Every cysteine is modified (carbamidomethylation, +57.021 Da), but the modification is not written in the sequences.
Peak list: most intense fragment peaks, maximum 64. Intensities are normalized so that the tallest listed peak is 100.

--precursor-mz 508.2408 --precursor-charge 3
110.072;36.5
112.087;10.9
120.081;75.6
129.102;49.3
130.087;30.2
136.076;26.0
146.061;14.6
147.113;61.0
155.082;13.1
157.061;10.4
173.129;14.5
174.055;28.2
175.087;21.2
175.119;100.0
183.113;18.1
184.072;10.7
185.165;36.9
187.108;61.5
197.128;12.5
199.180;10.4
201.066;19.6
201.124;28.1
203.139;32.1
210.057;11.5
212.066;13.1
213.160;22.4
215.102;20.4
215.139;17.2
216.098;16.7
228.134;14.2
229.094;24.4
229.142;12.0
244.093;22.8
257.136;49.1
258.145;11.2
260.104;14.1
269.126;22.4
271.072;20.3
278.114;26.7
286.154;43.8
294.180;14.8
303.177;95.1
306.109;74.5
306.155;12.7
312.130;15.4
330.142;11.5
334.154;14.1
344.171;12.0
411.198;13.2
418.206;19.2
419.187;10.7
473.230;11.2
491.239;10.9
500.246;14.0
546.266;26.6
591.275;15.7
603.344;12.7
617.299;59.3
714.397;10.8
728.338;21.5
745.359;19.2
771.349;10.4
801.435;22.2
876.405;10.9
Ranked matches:
1. NNTVAFMQAQDQR [99%]
Mods: none
Monoisotopic mass: 1521.6994 Da
Intensity explained: 35%
Cleavages seen: 10 of 12
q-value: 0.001
Protein match: Calponin-like protein OV9M (clik-1, Q23050)
Location: 308-320
Taxon: Caenorhabditis elegans
Measured neutral mass: 1521.701 Da
Fragment ions: 112.087 imm. R-NH3; 120.081 imm. F; 175.119 y1; 212.066 b2-NH3; 229.094 b2; 286.154 y2-NH3; 303.177 y2; 312.130 b3-H2O; 330.142 b3; 411.198 b4-H2O; 418.206 y3; 500.246 b5; 546.266 y4; 617.299 y5; 728.338 y6-NH3; 745.359 y6; 876.405 y7

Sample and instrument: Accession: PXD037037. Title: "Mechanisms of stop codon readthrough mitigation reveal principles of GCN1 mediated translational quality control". Organisms in this study: Caenorhabditis elegans and Homo sapiens. Proteolytic enzyme: trypsin. Spectra from Q Exactive HF, fragmentation method HCD.